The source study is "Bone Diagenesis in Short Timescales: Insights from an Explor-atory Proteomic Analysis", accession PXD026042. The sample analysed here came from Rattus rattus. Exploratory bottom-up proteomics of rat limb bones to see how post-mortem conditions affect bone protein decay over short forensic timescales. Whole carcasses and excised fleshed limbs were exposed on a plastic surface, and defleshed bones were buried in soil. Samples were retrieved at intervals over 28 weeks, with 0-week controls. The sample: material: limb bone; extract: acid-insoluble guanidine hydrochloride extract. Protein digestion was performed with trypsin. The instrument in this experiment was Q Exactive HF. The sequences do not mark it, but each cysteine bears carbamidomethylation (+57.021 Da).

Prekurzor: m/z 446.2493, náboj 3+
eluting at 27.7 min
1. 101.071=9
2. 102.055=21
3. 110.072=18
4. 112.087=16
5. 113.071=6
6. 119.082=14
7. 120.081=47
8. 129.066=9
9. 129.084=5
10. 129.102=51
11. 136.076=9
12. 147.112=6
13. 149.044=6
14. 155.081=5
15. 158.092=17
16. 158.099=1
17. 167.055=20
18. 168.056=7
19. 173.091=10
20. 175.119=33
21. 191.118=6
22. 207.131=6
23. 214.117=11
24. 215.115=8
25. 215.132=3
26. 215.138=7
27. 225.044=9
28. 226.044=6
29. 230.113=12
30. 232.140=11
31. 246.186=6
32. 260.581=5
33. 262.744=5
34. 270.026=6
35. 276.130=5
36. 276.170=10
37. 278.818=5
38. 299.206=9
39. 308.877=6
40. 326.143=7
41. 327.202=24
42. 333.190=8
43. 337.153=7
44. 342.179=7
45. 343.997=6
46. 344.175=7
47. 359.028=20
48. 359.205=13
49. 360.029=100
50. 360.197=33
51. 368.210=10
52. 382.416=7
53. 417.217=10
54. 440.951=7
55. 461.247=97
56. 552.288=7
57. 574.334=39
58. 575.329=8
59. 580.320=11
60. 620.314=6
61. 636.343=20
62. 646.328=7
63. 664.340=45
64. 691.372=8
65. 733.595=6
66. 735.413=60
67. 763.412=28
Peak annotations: y4 at 461.25, a7 at 735.41, Imm-F at 120.08, b6 at 664.34, y5 at 574.33, y1 at 175.12, y3 at 360.20, b7 at 763.41, a6 at 636.34, y1-NH3 at 158.09, Imm-R-NH3 at 112.09, b3 at 359.21, y2 at 232.14, Imm-Q at 101.07, y2-NH3 at 215.12, b3-NH3 at 342.18, b6-H2O at 646.33
Match: TTRFTGVITQGR - very high
Elemental formula: C57H97N19O18
Calculated monoisotopic mass: 1335.7259 Da
Explained intensity: 47%